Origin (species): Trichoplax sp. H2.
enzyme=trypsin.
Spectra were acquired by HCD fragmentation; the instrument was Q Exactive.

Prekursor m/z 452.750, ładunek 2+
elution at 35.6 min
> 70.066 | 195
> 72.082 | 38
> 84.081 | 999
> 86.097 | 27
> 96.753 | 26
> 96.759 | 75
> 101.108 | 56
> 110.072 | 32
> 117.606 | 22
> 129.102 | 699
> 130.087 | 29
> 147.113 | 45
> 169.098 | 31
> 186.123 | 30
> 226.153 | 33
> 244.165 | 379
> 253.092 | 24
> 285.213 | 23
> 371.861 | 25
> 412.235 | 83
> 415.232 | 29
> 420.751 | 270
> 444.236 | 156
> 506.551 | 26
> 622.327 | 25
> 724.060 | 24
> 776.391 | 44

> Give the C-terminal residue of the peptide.
It is lysine (K).

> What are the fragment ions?
147.11: y1 +K | 244.17: y2 +P | 776.39: y8 | 186.12: b2 +KG | 415.23: b5 +ASA | 129.10: y1-H2O | 130.09: y1-NH3 | 226.15: y2-H2O | 169.10: b2-NH3 | 101.11: a1 | 420.75: precursor-CH4SO²⁺ | 444.24: precursor-NH3²⁺ | 70.07: Imm-P | 72.08: Imm-V | 84.08: Imm-K-NH3

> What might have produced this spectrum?
1) KGASAM[Oxidation]VPK, 0.99

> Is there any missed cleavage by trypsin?
1, after K1.

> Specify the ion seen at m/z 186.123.
The peak at m/z 186.123 comes from b2, that is, the first 2 residues (KG), charge 1+.

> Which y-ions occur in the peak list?
y1, y2 and y8.

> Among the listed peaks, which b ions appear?
b2 and b5.